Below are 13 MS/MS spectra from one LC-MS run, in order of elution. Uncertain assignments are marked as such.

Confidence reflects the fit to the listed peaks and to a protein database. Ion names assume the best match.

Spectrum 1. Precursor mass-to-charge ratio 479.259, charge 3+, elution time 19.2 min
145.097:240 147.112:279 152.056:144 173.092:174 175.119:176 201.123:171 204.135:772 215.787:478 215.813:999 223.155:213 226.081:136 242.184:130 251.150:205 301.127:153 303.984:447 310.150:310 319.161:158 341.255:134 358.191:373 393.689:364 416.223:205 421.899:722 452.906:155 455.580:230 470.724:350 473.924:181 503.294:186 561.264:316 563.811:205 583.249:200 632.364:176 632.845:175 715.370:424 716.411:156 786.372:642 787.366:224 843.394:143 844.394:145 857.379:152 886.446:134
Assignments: 147.112 y1 +K, 204.135 y2 +G, 319.161 y3 +N(+0.98), 561.264 y5 +NQ, 786.372 y7 +PQ, 393.689 y7++, 563.811 y10++ +IKV, 421.899 y11+++ +H, 455.580 y12+++ +T, 173.092 b2 +AT, 310.150 b3 +H, 145.097 a2, 341.255 internal IKV, 583.249 internal PQNQN(+0.98)
ID: ATHIKVPQNQN(+0.98)GK - firm
Chemical formula: C61H102N20O20
Intensity explained: 42%
Backbone bonds with an ion: 8 of 12
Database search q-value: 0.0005
Source protein: Nucleolin (NCL, E1B8K6)
Location: 519-531

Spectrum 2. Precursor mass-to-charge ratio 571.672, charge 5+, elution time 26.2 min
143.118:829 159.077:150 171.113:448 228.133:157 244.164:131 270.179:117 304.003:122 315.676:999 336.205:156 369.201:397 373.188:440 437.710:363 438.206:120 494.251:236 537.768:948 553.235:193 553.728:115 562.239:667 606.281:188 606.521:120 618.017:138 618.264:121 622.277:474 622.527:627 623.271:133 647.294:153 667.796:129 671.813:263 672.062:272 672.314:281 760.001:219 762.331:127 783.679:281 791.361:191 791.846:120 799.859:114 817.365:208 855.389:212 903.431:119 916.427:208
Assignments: 315.676 y6++, 373.188 y7++ +N(+0.98), 437.710 y8++ +E, 494.251 y9++ +L, 537.768 y10++ +S, 760.001 y22+++, 783.679 y23+++ +A, 171.113 b2 +AV, 270.179 b3 +V, 791.361 b16++, 855.389 b17++ +Q, 143.118 a2, 159.077 internal AS, 336.205 internal VVH
ID: AVVVHAGEDDM(+15.99)GRGGNQASLEN(+0.98)GNAGRR - good
Chemical formula: C112H184N42O44S
Intensity explained: 50%
Backbone bonds with an ion: 11 of 27
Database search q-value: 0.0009
Source protein: Superoxide dismutase [Cu-Zn] (SOD3, A0AAA9TFG3)
Location: 236-263

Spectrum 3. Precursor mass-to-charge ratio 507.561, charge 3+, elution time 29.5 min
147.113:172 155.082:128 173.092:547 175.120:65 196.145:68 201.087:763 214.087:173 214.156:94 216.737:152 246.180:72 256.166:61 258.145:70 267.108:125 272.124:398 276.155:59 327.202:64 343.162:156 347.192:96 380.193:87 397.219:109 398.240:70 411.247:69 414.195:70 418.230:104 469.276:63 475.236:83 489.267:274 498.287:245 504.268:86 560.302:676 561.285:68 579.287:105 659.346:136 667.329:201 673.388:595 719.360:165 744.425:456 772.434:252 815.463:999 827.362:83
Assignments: 147.113 y1 +K, 246.180 y2 +V, 504.268 y4 +EE, 667.329 y5 +Y, 827.362 y6 +C(+57.02), 267.108 b2 +HE, 380.193 b3 +L, 579.287 b5 +QA, 561.285 b5-H2O
ID: HELQAN(+0.98)C(+57.02)YEEVK - good
Chemical formula: C64H97N17O24S
Intensity explained: 12%
Backbone bonds with an ion: 8 of 11
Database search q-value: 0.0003
Source protein: Cofilin-1 (CFL1, Q5E9F7)
Location: 133-144

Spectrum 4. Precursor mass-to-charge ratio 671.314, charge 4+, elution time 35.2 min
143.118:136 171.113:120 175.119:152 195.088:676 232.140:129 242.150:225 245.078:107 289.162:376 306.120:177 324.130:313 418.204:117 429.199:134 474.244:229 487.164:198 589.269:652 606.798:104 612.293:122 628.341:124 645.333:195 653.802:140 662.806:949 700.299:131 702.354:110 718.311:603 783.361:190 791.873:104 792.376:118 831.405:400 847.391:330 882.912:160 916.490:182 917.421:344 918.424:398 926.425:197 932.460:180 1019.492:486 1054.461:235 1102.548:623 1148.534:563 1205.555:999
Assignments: 175.119 y1 +R, 232.140 y2 +G, 474.244 y5 +GNA, 589.269 y6 +N(+0.98), 718.311 y7 +E, 831.405 y8 +L, 918.424 y9 +S, 171.113 b2 +AV, 783.361 b16++, 847.391 b17++ +Q, 882.912 b18++ +A, 926.425 b19++ +S, 700.299 y7-H2O, 917.421 b19-H2O++, 143.118 a2
ID: AVVVHAGEDDMGRGGNQASLEN(+0.98)GNAGR - good
Chemical formula: C106H172N38O42S
Intensity explained: 36%
Backbone bonds with an ion: 10 of 26
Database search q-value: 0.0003
Source protein: Superoxide dismutase [Cu-Zn] (SOD3, A0AAA9TFG3)
Location: 236-262

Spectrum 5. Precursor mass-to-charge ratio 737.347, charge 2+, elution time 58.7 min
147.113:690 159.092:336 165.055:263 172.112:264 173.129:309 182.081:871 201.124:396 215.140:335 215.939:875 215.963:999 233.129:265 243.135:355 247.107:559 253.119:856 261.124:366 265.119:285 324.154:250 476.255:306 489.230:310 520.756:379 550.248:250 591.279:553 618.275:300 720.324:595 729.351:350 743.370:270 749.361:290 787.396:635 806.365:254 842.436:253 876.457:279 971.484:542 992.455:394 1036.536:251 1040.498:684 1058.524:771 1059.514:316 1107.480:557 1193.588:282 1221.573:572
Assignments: 182.081 y1 +Y, 253.119 y2 +A, 729.351 b6, 842.436 b7 +L, 971.484 b8 +E, 1058.524 b9 +S, 1221.573 b10 +Y, 1040.498 b9-H2O, 520.756 b9-H2O++, 201.124 a2
ID: IDTRNELESYAY - firm
Chemical formula: C64H96N16O24
Intensity explained: 32%
Backbone bonds with an ion: 6 of 11
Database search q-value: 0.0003
Source protein: Endoplasmic reticulum chaperone BiP (HSPA5, Q0VCX2)
Location: 560-571

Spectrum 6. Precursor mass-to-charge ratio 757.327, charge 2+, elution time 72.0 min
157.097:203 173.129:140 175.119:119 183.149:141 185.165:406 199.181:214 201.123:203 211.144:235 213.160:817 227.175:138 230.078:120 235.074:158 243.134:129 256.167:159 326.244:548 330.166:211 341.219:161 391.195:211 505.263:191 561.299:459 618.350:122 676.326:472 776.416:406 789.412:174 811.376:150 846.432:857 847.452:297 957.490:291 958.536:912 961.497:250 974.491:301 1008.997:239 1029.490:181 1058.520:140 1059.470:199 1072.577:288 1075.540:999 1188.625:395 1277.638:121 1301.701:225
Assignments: 175.119 y1 +R, 811.376 y6, 1029.490 y8 +AF, 235.074 b2 +M(+15.99)S
ID: M(+15.99)SSYAFFVQ(+0.98)TC(+57.02)R - tentative

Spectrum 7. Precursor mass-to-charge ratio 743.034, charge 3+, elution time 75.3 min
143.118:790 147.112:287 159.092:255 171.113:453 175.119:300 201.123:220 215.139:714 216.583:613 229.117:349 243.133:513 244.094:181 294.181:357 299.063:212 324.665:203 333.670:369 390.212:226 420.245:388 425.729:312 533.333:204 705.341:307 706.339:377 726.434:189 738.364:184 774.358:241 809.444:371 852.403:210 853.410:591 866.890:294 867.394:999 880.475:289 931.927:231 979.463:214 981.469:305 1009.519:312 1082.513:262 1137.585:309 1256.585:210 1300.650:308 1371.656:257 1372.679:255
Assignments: 147.112 y1 +K, 420.245 y3 +SK(+58.01), 533.333 y4 +I, 809.444 y6 +FE, 880.475 y7 +A, 1009.519 y8 +E, 1137.585 y9 +Q, 1300.650 y10 +Y, 1371.656 y11 +A, 979.463 y16++, 171.113 b2 +GI, 143.118 a2
ID: GIVDQSQQAYQEAFEISK(+58.01)K - fair

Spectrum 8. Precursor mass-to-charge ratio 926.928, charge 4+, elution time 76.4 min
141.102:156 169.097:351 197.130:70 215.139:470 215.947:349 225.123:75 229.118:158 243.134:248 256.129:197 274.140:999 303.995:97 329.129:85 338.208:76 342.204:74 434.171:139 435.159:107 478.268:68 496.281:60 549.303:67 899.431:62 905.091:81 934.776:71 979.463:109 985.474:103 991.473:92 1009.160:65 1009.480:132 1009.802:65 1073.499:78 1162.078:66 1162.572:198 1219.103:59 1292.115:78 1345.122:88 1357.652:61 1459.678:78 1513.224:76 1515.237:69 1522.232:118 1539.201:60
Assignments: 274.140 y3 +PAS, 434.171 y4 +C(+57.02), 243.134 b2 +EI, 1357.652 b25++, 991.473 b28+++ +NSG, 1522.232 b29++ +A, 256.129 y3-H2O, 225.123 b2-H2O, 338.208 b3-H2O, 496.281 b5-H2O, 1292.115 b24-H2O++, 1513.224 b29-H2O++, 215.139 a2, 141.102 internal PA-CO, 169.097 internal PA, 229.118 internal DI, 329.129 internal C(+57.02)PA, 342.204 internal DII
ID: EILGTAQSVGC(+57.02)N(+0.98)VDGRHPHDIIDDINSGAVEC(+57.02)PAS - speculative or EILGTAQ(+0.98)SVGC(+57.02)NVDGRHPHDIIDDINSGAVEC(+57.02)PAS - speculative or EILGTAQSVGC(+57.02)NVDGRHPHDIIDDIN(+0.98)SGAVEC(+57.02)PAS - speculative or EILGTAQSVGC(+57.02)NVDGR(+0.98)HPHDIIDDINSGAVEC(+57.02)PAS - speculative
The doubt is over which residue is modified.

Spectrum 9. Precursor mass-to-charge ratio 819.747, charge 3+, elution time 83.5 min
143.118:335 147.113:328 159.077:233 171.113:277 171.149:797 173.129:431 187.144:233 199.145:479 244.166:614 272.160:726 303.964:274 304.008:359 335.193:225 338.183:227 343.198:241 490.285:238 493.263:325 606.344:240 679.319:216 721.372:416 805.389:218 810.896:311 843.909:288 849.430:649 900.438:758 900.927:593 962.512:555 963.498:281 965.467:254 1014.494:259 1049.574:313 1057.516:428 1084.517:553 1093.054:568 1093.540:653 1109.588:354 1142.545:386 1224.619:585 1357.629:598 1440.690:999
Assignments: 147.113 y1 +K, 490.285 y4 +TLE, 1142.545 y10, 1357.629 y12 +SQ, 679.319 y12++, 843.909 y15++ +DTI, 900.438 y16++ +L, 1057.516 y19++ +SNI, 1093.054 y20++ +A, 159.077 b2 +TG, 272.160 b3 +I, 343.198 b4 +A, 1084.517 y20-NH3++, 244.166 a3
ID: TGIASNILDTISQGNESQHTLEK picked at isotope +1 - good
Chemical formula: C102H170N30O40
Intensity explained: 37%
Backbone bonds with an ion: 9 of 22
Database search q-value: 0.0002
Source protein: Ribonucleoprotein PTB-binding 1 (RAVER2, F1N2C2)
Location: 600-622

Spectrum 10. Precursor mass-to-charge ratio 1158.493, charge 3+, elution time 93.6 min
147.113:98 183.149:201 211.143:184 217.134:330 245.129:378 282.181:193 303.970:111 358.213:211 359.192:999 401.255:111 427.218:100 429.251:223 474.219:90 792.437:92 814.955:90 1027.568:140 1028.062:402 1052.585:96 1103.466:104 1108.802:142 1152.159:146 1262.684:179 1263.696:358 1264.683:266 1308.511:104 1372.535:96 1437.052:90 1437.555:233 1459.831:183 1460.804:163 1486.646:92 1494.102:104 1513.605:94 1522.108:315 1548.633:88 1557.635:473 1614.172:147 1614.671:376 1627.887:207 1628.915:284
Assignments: 147.113 y1 +K, 359.192 y3 +PD, 474.219 y4 +D, 245.129 b2 +FP, 358.213 b3 +L, 429.251 b4 +A, 217.134 a2, 401.255 a4, 282.181 internal PLA
ID: FPLAGLEENYCRNPDNDENGPWCYTTDPDK - tentative

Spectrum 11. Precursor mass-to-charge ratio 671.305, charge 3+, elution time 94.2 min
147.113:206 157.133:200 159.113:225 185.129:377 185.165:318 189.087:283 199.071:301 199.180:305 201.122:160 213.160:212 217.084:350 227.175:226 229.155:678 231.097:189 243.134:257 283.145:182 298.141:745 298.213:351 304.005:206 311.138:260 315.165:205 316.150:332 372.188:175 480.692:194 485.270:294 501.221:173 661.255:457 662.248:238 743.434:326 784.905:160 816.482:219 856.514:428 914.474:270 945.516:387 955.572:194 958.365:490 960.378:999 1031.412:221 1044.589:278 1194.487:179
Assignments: 147.113 y1 +K, 501.221 y4 +GHC(+57.02), 661.255 y5 +C(+57.02), 960.378 y7 +P(+15.99)W, 480.692 y7++, 1031.412 y8 +A, 1194.487 y9 +Y, 217.084 b2 +DT, 316.150 b3 +V, 199.071 b2-H2O, 298.141 b3-H2O, 189.087 a2
ID: DTVLLEFYAP(+15.99)WC(+57.02)GHC(+57.02)K - tentative or DTVLLEFYAPW(+15.99)C(+57.02)GHC(+57.02)K - speculative
The doubt is over which residue is modified.

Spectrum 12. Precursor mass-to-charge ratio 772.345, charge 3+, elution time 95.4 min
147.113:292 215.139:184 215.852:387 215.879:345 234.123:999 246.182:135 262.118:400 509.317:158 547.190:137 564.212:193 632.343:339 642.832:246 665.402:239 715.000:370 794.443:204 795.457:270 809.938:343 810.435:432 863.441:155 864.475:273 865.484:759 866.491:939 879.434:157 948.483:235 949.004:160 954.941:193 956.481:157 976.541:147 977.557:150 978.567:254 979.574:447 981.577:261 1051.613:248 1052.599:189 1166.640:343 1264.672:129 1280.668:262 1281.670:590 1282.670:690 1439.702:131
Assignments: 147.113 y1 +K, 246.182 y2 +V, 879.434 y7, 954.941 y15++, 715.000 y17+++ +PH
ID: GDPHIC(+57.02)DFLEN(+0.98)HFLDEEVK - tentative

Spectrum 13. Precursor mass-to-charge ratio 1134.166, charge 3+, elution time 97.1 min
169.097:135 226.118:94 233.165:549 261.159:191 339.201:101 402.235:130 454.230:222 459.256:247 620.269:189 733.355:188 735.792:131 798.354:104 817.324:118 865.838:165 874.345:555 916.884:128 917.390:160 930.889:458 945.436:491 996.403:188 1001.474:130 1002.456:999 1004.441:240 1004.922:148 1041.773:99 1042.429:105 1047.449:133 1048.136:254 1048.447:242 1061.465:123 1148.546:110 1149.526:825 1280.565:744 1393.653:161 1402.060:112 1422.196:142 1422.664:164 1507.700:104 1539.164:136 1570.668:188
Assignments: nothing assigned
ID: unknown

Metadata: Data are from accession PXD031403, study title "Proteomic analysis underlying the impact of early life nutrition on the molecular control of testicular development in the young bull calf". Source species: Bos taurus. Holstein bull calves were fed a high or moderate plane of nutrition for the first 12 weeks of life. Testes parenchyma proteomes were compared to see how early life nutrition affects testicular development. Sample details: material: testes parenchyma. The proteins underwent trypsin digestion. Spectra from Q Exactive, fragmentation method HCD.